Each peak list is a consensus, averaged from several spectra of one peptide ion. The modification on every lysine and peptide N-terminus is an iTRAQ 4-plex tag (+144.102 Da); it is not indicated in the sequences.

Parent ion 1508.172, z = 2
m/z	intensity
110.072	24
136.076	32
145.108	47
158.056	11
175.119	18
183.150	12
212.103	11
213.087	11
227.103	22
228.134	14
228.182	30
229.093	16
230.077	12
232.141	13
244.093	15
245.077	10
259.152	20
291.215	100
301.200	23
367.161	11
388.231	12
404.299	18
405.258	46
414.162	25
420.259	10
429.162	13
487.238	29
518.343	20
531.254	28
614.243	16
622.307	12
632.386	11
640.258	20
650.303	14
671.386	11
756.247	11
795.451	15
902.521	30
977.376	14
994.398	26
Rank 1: NNNYDNDIFDEESIYDDYNINK, probability 0.90
Mods: only the fixed ones; Backbone bonds with an ion: 9 of 21; Order not shown by the fragments: D5-D7, I8-D17
Marked peaks:
- 136.076: imm. Y
- 145.108: intact tag
- 228.134: int(NI)
- 229.093: int(NN)
- 230.077: int(DN)
- 245.077: int(DE)
- 259.152: b1
- 291.215: y1
- 388.231: y2-NH3
- 405.258: y2
- 487.238: b3
- 518.343: y3
- 622.307: a4
- 632.386: y4
- 650.303: b4
- 795.451: y5
- 977.376: b7-NH3
- 994.398: b7

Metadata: The sample under study is from Plasmodium falciparum. Peptides were fragmented with HCD.